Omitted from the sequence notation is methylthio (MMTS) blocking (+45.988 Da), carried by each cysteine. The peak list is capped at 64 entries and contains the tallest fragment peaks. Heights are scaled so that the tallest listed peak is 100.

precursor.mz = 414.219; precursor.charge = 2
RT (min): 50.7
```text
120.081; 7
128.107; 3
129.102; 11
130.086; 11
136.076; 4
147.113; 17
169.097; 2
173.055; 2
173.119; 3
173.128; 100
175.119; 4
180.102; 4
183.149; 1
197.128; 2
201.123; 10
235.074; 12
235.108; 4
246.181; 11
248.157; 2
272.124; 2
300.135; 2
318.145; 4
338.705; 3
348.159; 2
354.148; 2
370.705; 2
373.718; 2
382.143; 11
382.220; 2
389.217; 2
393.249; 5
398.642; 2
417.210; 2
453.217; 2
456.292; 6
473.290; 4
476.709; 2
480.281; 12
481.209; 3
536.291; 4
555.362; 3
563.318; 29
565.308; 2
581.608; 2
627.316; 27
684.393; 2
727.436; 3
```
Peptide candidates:
* SLM(+15.99)SFVK, probability 99%
Mods: oxidation on M3
Elemental formula: C37H62N8O11S
Calculated mass: 826.4259 Da
Intensity explained: 79%
Bonds covered: 6 of 6
Measured neutral mass: 826.423 Da
Ions assigned:
120.08 → imm(F)
129.10 → y1-H2O
130.09 → y1-NH3
147.11 → y1
173.13 → a2
201.12 → b2
235.07 → M(+15.99)S internal
235.11 → SF internal
246.18 → y2
338.71 → y6-CH4SO^2+
348.16 → b3
370.71 → y6^2+
382.14 → M(+15.99)SF internal
382.22 → prec-CH4SO^2+
393.25 → y3
480.28 → y4
481.21 → M(+15.99)SFV internal
563.32 → y5-CH4SO
627.32 → y5

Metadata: Sample organism: Marchantia polymorpha. Protein digestion was performed with trypsin. Data were collected with HCD fragmentation on Orbitrap Exploris 480.